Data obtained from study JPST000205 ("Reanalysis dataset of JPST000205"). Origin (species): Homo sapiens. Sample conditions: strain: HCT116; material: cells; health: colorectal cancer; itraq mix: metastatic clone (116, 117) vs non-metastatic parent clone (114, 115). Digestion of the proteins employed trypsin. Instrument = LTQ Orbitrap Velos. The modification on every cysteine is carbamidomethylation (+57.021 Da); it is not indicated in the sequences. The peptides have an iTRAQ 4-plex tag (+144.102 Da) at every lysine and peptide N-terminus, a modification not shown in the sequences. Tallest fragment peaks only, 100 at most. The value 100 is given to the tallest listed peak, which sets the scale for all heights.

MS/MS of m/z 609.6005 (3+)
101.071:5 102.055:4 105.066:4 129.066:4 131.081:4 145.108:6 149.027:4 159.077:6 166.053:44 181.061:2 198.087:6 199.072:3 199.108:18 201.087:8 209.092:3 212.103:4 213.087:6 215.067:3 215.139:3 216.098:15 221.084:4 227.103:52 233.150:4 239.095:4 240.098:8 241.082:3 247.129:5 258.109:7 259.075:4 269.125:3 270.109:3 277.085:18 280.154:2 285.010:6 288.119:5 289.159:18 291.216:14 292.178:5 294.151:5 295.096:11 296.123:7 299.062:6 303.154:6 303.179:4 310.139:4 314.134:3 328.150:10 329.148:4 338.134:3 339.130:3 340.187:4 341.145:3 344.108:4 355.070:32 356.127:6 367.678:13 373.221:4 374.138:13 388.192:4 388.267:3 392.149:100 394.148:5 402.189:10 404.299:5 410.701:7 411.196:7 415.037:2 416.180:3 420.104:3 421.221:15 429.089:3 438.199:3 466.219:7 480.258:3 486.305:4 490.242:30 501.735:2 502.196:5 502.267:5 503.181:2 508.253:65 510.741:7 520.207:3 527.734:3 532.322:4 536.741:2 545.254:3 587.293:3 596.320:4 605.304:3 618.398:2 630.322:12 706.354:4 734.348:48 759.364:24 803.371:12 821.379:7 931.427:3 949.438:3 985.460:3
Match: FESPESQASAEQPEM[Oxidation] (near certain)
Chemical formula: C73[13C]3H115N18[15N]O31S; Calculated monoisotopic mass: 1825.7798 Da; Error: -0.1 ppm; Explained intensity: 63%; Backbone bonds with an ion: 11 of 14; Protein: Vacuolar protein sorting-associated protein 26A (VPS26A, O75436); Precursor neutral mass: 1825.780 Da; Order not shown by the fragments: A8-E11
Annotated peaks: imm Q = 101.071; imm E = 102.055; internal AS-CO = 131.081; intact tag = 145.108; internal AS = 159.077; y1 = 166.053; internal SQ-H2O = 198.087; internal PE-CO = 199.108; internal AE = 201.087; internal PE-H2O = 209.092; internal SQ = 216.098; internal PE = 227.103; internal EQ-H2O = 240.098; internal EQ = 258.109; internal SAE-H2O = 270.109; y2-H2O = 277.085; internal SAE = 288.119; b1 = 292.178; y2 = 295.096; internal ESP-H2O = 296.123; internal ESP = 314.134; y3-CH4SO = 328.150; internal AEQ = 329.148; y3-H2O = 374.138; y3 = 392.149; internal ESQA = 416.180; b2 = 421.221; a3 = 480.258; b3-H2O = 490.242; y4-H2O = 502.196; y4-NH3 = 503.181; b3 = 508.253; y4 = 520.207; b4-H2O = 587.293; b4 = 605.304; a5 = 706.354; b5 = 734.348; b6-H2O = 803.371; b6 = 821.379; b7-H2O = 931.427; b7 = 949.438